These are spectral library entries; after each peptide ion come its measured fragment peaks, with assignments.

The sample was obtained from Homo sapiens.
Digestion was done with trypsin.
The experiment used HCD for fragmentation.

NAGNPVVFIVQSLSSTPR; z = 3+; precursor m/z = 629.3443
<pre>
130.065 , 21
136.076 , 27
141.066 , 13
143.118 , 14
147.112 , 10
158.092 , 42 <a2>
169.061 , 7 <b2-NH3>
169.097 , 7
169.134 , 22 <internal PV-CO>
171.112 , 9
173.129 , 17 <internal SL-CO>
175.119 , 20 <y1>
183.149 , 9
185.128 , 7
185.165 , 12 <internal IV-CO>
186.087 , 49 <b2>
197.128 , 29 <internal PV>
198.088 , 14 <internal QS-H2O>
199.180 , 11
201.123 , 18 <internal SL>
211.143 , 8
213.159 , 9 <internal IV>
215.139 , 13
216.097 , 8 <internal QS>
228.135 , 22 <internal VQ>
229.117 , 13
233.165 , 14 <internal FI-CO>
243.108 , 11 <b3>
243.134 , 9
249.072 , 10
255.145 , 25 <y2-NH3>
259.092 , 8
261.158 , 12 <internal FI>
272.172 , 24 <y2>
296.197 , 18 <internal PVV>
297.156 , 8
312.130 , 7
357.150 , 21 <b4>
360.227 , 9 <internal VFI>
373.221 , 15 <y3>
430.145 , 7
443.268 , 13 <internal PVVF>
460.251 , 31 <y4>
536.247 , 13 <b6-NH3>
543.228 , 8
547.284 , 100 <y5>
553.273 , 10 <b6>
556.352 , 12 <internal PVVFI>
614.259 , 13
635.314 , 25 <b7-NH3>
652.341 , 23 <b7>
660.368 , 38 <y6>
685.306 , 10
747.399 , 84 <y7>
782.381 , 24 <b8-NH3>
799.412 , 27 <b8>
857.449 , 12 <y8-H2O>
858.430 , 18 <y8-NH3>
875.459 , 62 <y8>
895.464 , 11 <b9-NH3>
912.502 , 16 <b9>
974.528 , 43 <y9>
1087.601 , 10 <y10>
1234.682 , 13 <y11>
</pre>
Confidence in the match: very strong

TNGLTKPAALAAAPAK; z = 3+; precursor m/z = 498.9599
<pre>
110.072 , 73
120.081 , 10
129.066 , 17
129.102 , 100 <y1-H2O>
130.086 , 23 <y1-NH3>
136.076 , 12
141.102 , 9
147.113 , 50 <y1>
157.134 , 12
159.092 , 13
169.097 , 17
170.060 , 15
171.076 , 10
175.119 , 11
185.128 , 10
193.109 , 10
199.071 , 12 <b2-NH3>
200.139 , 19 <y2-H2O>
209.140 , 71
216.098 , 39 <b2>
218.150 , 12 <y2>
230.150 , 33
237.135 , 69
240.134 , 25 <internal PAA>
247.106 , 9
255.018 , 10
269.106 , 11
273.030 , 18
273.119 , 18 <b3>
284.009 , 13
297.192 , 9 <y3-H2O>
301.186 , 11
314.171 , 10
315.202 , 95 <y3>
332.207 , 14
333.176 , 15
341.181 , 20
353.218 , 8 <internal PAAL>
361.198 , 24
368.229 , 14 <y4-H2O>
386.242 , 31 <y4>
403.230 , 9
440.765 , 17 <y10++>
455.969 , 10
457.277 , 44 <y5>
490.241 , 8
495.292 , 8 <internal PAALAA>
496.995 , 20
504.813 , 9 <y11++>
528.314 , 80 <y6>
547.311 , 18
566.331 , 16
640.393 , 40 <y14++>
646.375 , 19
661.308 , 10
684.345 , 10
712.439 , 14 <y8>
729.365 , 16
759.460 , 92
837.448 , 21 <b9-NH3>
854.470 , 9 <b9>
858.528 , 33
860.403 , 9
880.523 , 83 <y10>
</pre>
Confidence in the match: very strong

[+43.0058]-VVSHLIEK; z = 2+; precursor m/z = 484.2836
<pre>
110.071 , 18 <imm H>
115.087 , 100 <a1>
120.081 , 7
129.102 , 21 <y1-H2O>
130.086 , 23 <y1-NH3>
143.082 , 61 <b1>
147.113 , 29 <y1>
160.663 , 2
166.674 , 4
171.149 , 21
197.129 , 5
199.144 , 7
199.181 , 2 <internal LI-CO>
211.108 , 9
225.098 , 25 <internal SH>
227.176 , 3 <internal LI>
231.116 , 5
239.114 , 5
240.135 , 7
242.150 , 9 <b2>
251.150 , 10 <internal HL>
258.145 , 19 <y2-H2O>
262.159 , 14
268.127 , 3
276.156 , 13 <y2>
306.157 , 3 <internal VSH-H2O>
317.217 , 2
320.171 , 3 <internal SHL-H2O>
320.194 , 8 <y5++>
323.172 , 2
324.166 , 17 <internal VSH>
338.182 , 41 <internal SHL>
346.224 , 4
351.163 , 3
354.705 , 3 <y6-H2O++>
363.711 , 19 <y6++>
364.232 , 4 <internal HLI>
389.240 , 15 <y3>
401.769 , 2
409.258 , 5
413.244 , 7 <y7++>
423.272 , 4
437.251 , 27 <internal VSHL>
448.230 , 6 <b4-H2O>
449.215 , 8
451.266 , 16 <internal SHLI>
462.781 , 5
466.241 , 8 <b4>
480.569 , 2
493.277 , 4 <internal HLIE>
502.324 , 21 <y4>
536.322 , 4
550.334 , 10
562.300 , 4
579.326 , 9 <b5>
580.307 , 10
621.371 , 3 <y5-H2O>
637.018 , 2
639.383 , 12 <y5>
649.404 , 3
679.380 , 6
708.405 , 3 <y6-H2O>
726.415 , 60 <y6>
825.484 , 24 <y7>
</pre>
Confidence in the match: very strong